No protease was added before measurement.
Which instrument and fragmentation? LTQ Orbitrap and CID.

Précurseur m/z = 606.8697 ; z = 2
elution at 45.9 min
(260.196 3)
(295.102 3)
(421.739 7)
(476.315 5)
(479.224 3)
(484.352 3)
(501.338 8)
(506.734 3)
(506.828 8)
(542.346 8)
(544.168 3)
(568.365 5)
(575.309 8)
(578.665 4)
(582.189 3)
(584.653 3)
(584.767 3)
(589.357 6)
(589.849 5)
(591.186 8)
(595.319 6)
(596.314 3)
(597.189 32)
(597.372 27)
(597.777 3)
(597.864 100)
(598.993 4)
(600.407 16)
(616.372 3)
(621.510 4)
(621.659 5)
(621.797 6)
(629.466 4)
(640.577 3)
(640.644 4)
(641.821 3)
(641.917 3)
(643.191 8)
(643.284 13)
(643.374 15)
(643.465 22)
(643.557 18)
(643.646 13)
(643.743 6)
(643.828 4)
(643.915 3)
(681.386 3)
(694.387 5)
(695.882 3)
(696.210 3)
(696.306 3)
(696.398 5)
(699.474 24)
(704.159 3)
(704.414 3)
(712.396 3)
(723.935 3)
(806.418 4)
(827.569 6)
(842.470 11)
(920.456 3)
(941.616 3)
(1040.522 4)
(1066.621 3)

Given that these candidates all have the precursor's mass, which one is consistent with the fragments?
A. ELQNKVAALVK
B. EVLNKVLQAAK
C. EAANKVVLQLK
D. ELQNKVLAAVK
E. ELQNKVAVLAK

Option C, EAANKVVLQLK.

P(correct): 99%
Fragment matches: 260.196 y_2 | 501.338 y_4 | 506.828 y_9^2 | 542.346 y_10^2 | 595.319 b_6-H2O | 597.864 parent-H2O^2 | 600.407 y_5 | 694.387 b_7-H2O | 699.474 y_6 | 712.396 b_7 | 827.569 y_7 | 941.616 y_8 | 1066.621 b_10